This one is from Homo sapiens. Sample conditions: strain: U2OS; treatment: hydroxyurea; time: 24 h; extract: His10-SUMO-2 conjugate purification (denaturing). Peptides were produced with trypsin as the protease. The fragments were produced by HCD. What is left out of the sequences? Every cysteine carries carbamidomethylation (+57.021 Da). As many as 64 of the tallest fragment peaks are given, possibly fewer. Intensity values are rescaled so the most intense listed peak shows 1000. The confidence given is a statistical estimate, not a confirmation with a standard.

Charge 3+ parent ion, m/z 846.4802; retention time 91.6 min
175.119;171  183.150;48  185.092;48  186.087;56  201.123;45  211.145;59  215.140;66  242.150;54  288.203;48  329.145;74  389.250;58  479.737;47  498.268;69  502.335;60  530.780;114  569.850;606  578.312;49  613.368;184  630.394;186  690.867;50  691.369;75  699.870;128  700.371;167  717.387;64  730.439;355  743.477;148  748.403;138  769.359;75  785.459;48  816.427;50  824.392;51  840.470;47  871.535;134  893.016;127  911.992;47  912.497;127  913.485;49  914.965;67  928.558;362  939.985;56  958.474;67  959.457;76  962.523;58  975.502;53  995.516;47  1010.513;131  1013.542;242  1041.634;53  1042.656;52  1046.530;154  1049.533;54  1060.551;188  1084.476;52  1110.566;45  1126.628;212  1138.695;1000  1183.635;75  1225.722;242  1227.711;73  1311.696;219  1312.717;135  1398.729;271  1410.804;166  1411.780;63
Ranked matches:
1. LRQLENGTTLGQSPLGQIQLTIR as its M+1 isotope | very likely
Formula: C109H190N34O35; Monoisotopic mass: 2535.4133 Da; Share of listed intensity explained: 69%; Organism: Homo sapiens; Precursor neutral mass: 2536.419 Da (M+1 peak)
Fragment matches:
1138.695 → y10
569.850 → y10(2+)
928.558 → y8
1398.729 → b13
1013.542 → b9
1225.722 → y11
1311.696 → b12
1126.628 → b10
630.394 → y5
613.368 → y11(2+)
175.119 → y1
700.371 → b13(2+) iso1
1410.804 → y13
743.477 → y6
748.403 → b14(2+)
871.535 → y7
699.870 → b13(2+)
912.497 → b8
1183.635 → b11
691.369 → b13-18(2+) iso1
498.268 → b9-18(2+)
215.140 → int TL
502.335 → y4
211.145 → int PL
389.250 → y3
186.087 → int GQ
242.150 → int QL
1041.634 → y9
690.867 → b13-18(2+)
183.150 → int PL-28
185.092 → int SP
288.203 → y2
840.470 → parent-17(3+)
995.516 → b9-18